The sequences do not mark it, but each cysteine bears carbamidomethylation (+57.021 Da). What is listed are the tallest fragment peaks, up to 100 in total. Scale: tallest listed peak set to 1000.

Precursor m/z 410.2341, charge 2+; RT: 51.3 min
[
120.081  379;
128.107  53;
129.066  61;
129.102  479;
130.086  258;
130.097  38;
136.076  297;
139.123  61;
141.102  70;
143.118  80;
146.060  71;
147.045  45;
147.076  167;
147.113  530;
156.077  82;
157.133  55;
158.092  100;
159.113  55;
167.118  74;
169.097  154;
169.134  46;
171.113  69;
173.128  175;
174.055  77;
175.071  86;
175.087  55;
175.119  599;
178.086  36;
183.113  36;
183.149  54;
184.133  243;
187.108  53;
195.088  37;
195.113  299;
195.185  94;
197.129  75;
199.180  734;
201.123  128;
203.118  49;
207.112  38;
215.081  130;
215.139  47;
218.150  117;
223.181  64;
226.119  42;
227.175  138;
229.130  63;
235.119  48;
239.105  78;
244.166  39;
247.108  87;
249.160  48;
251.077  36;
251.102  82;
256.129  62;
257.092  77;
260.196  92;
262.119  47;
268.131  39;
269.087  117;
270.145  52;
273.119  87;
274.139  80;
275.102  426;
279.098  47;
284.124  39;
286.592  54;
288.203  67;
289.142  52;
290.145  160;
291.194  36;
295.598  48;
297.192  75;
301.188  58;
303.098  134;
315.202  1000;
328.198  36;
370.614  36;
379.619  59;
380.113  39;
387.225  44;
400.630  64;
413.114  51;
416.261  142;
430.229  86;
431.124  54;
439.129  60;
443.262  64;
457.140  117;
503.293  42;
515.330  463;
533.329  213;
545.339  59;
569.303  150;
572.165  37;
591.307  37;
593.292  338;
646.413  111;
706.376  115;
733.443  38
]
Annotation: 147.113 [y1]; 218.150 [y2]; 315.202 [y3]; 430.229 [y4]; 593.292 [y5]; 706.376 [y6]; 227.175 [b2]; 129.102 [y1-H2O]; 130.086 [y1-NH3]; 201.123 [y2-NH3]; 297.192 [y3-H2O]; 199.180 [a2]; 284.124 [DPA internal]; 136.076 [Y immonium]
Best match: LIYDPAK (0.99)
Mods: none
Formula: C39H62N8O11
Calculated monoisotopic mass: 818.4538 Da
Error: -0.2 ppm
Share of listed intensity explained: 35%
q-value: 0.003
Organism: Homo sapiens
Precursor neutral mass: 818.454 Da
Peptide ends: one end was not made by the enzyme

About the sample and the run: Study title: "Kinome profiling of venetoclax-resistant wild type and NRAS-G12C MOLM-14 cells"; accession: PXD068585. Source organism: Homo sapiens. The study asks how acute myeloid leukemia cells become resistant to venetoclax and gilteritinib, with RAS pathway stimulation as the suspected cause. Kinome profiling by multiplexed kinase inhibitor bead enrichment compared MOLM-14 cells with wild type or G12C-mutant NRAS, either treatment-naive or venetoclax resistant. Conditions of this sample: strain: MOLM-14; material: cells; genotype: NRAS G12C; extract: multiplexed kinase inhibitor bead enrichment. The protease used was trypsin. Run on Q Exactive HF, fragmented with HCD.